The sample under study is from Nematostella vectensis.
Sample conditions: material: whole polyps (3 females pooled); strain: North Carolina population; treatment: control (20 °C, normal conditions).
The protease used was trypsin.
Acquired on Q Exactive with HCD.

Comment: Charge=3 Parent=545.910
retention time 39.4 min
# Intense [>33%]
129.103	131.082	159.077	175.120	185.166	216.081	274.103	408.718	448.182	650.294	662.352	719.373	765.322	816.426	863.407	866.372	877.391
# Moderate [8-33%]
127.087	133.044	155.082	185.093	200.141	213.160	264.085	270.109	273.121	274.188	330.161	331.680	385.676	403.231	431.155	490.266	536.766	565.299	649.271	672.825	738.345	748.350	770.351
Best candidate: C(cam)MRPPQTDC(cam)SEVR [99%]
Observed mass: 1634.708 Da | Order not shown by the fragments: P5-Q6
Annotation:
175.120 → y1 +R
274.188 → y2 +V
403.231 → y3 +E
490.266 → y4 +S
650.294 → y5 +C(cam)
765.322 → y6 +D
866.372 → y7 +T
672.825 → y11(2+)
738.345 → y12(2+) +M
448.182 → b3 +C(cam)MR
273.121 → b4(2+) +P
770.351 → b6 +PQ
385.676 → b6(2+)
431.155 → b3-17
216.081 → b3-17(2+)
133.044 → a1
264.085 → a2